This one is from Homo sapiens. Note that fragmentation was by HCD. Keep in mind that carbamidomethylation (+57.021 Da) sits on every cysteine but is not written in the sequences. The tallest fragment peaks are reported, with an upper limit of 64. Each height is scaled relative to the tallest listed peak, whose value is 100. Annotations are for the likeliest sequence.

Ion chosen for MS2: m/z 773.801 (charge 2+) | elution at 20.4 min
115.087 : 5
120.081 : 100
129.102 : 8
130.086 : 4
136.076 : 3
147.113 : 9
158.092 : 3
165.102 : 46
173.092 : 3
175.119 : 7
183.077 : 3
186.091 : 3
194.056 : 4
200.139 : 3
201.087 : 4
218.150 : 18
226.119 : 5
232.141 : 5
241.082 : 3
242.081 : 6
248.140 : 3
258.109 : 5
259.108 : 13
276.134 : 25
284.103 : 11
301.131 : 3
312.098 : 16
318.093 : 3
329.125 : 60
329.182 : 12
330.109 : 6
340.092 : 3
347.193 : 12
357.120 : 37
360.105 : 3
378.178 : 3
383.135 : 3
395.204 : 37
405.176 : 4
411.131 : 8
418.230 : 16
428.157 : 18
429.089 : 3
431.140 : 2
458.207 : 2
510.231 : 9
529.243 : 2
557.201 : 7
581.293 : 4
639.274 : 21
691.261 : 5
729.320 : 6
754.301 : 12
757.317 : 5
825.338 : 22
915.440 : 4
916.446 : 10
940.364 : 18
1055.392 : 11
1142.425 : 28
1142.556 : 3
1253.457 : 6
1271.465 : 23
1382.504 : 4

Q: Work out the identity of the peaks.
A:
120.081,F immonium
395.204,y3
1142.425,y10
276.134,b2
1271.465,y11
825.338,y7
639.274,y5
940.364,y8
259.108,b2-NH3
754.301,y6
1055.392,y9
510.231,y4
175.119,y1
1253.457,y11-H2O
691.261,y12-H2O++
258.109,int. QE
232.141,y2
405.176,b3
1382.504,y12-NH3
360.105,int. DED
248.140,a2
318.093,int. SDD
136.076,Y immonium
158.092,y1-NH3
378.178,y3-NH3
431.140,int. DADE

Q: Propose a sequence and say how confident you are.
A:
  FQESDDADEDYGR, almost certain

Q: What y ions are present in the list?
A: y1, y2, y3, y4, y5, y6, y7, y8, y9, y10 and y11.